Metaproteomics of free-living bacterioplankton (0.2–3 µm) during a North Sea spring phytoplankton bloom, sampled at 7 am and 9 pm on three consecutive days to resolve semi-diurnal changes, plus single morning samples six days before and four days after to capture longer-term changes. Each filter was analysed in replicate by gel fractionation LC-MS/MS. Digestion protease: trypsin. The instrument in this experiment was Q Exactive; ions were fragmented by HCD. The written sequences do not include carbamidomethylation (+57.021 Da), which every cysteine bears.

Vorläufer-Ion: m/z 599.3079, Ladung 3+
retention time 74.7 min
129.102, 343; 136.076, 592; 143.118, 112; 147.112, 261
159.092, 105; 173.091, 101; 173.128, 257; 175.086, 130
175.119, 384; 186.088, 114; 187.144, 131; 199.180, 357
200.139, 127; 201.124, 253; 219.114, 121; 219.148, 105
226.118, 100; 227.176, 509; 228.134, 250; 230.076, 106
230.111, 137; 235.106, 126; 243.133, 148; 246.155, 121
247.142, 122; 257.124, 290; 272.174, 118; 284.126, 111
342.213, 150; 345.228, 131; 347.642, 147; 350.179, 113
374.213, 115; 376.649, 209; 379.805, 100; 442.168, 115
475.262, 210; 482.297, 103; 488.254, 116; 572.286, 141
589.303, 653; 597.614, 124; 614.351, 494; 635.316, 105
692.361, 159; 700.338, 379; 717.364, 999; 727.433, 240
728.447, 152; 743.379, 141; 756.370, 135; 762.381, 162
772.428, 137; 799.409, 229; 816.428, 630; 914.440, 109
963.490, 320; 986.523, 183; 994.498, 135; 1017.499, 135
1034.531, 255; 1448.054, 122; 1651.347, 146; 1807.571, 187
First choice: AANLYTQAFVQNTQAR
Confidence in the match: 99%
Modified residues: none; Elemental formula: C78H122N24O25; Cleavages seen: 10 of 15; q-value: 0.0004
Annotation: 136.076 = immonium Y, 175.119 = y1, 186.088 = internal AN, 200.139 = internal NL-CO, 219.114 = internal AF, 219.148 = internal FV-CO, 228.134 = internal NL, 230.111 = internal TQ, 246.155 = y2, 247.142 = internal FV, 257.124 = b3, 350.179 = y6-H2O^2, 374.213 = y3, 475.262 = y4, 572.286 = y5-NH3, 589.303 = y5, 700.338 = y6-NH3, 717.364 = y6, 762.381 = b7, 799.409 = y7-NH3, 816.428 = y7, 963.490 = y8, 1017.499 = y9-NH3, 1034.531 = y9